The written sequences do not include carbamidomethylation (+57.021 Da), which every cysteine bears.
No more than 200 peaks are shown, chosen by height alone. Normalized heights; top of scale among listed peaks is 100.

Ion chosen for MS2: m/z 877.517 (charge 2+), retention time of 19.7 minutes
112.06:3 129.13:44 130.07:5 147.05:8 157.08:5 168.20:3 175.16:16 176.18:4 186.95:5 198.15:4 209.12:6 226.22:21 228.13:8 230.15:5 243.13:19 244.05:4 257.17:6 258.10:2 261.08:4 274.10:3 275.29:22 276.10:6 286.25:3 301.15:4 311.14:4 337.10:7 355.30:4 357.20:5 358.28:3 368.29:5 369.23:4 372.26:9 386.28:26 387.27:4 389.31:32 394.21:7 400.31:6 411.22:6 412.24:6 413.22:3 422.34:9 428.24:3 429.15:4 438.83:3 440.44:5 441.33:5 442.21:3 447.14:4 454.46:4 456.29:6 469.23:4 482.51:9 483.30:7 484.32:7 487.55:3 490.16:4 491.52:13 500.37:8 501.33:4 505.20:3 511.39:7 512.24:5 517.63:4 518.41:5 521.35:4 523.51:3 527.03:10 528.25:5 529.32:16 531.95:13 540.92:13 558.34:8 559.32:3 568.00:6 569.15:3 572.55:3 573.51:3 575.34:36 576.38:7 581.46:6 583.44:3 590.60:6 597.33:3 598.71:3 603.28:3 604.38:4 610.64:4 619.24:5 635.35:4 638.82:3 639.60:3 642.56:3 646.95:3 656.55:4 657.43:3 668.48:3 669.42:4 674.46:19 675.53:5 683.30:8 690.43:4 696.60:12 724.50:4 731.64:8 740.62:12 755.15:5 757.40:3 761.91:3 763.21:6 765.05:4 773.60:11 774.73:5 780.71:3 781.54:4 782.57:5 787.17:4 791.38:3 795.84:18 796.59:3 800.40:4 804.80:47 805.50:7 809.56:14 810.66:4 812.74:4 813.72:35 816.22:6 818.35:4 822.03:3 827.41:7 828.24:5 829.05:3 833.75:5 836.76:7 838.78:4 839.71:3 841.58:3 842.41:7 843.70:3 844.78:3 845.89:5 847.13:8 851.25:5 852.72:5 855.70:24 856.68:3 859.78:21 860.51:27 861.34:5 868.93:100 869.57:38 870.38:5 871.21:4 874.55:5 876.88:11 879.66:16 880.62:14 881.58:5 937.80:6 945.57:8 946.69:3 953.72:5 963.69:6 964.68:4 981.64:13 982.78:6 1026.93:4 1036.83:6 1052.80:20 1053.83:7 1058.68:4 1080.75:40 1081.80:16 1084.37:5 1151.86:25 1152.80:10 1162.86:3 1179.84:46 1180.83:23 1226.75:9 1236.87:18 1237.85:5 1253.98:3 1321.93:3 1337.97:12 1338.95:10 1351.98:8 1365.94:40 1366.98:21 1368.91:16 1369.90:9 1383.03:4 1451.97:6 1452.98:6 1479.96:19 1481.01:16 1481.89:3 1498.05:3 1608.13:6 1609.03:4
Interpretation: TKRPNVLATVVGENKK
Confidence in the match: confident
Modifications: none
Formula: C76H136N24O23
Theoretical neutral mass: 1753.0210 Da
Protein match: Serine aminopeptidase S33 domain-containing protein (TGME49_286580, S8F5C0)
Taxon: Toxoplasma gondii
Measured neutral mass: 1753.019 Da
Stretches of unproven order: T1-K2, P4-N5
Peak assignments:
  129.13 y1-H2O
  147.05 y1
  230.15 b2
  275.29 y2
  368.29 b3-H2O
  372.26 y3-NH3
  386.28 b3
  387.27 b3 isotope
  389.31 y3
  491.52 b9++
  500.37 y4-H2O
  518.41 y4
  540.92 b10++
  558.34 y5-NH3
  559.32 y5-NH3 isotope
  575.34 y5
  576.38 y5 isotope
  597.33 b5
  668.48 a6
  674.46 y6
  675.53 y6 isotope
  696.60 b6
  740.62 b14++
  773.60 y7
  774.73 y7 isotope
  781.54 a7
  804.80 b15++
  809.56 b7
  810.66 b7 isotope
  868.93 prec-H2O++
  874.55 y8
  880.62 b8
  881.58 b8 isotope
  945.57 y9
  946.69 y9 isotope
  963.69 b9-H2O
  981.64 b9
  982.78 b9 isotope
  1058.68 y10
  1080.75 b10
  1081.80 b10 isotope
  1162.86 b11-NH3
  1179.84 b11
  1180.83 b11 isotope
  1236.87 b12
  1237.85 b12 isotope
  1365.94 b13
  1366.98 b13 isotope
  1368.91 y13
  1369.90 y13 isotope
  1479.96 b14
  1481.01 b14 isotope

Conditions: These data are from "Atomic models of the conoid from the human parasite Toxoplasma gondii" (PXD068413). organism=Toxoplasma gondii. The digestion used trypsin. Spectrometer: Orbitrap Eclipse. MS2 resolution: low (0.5 m/z tolerance).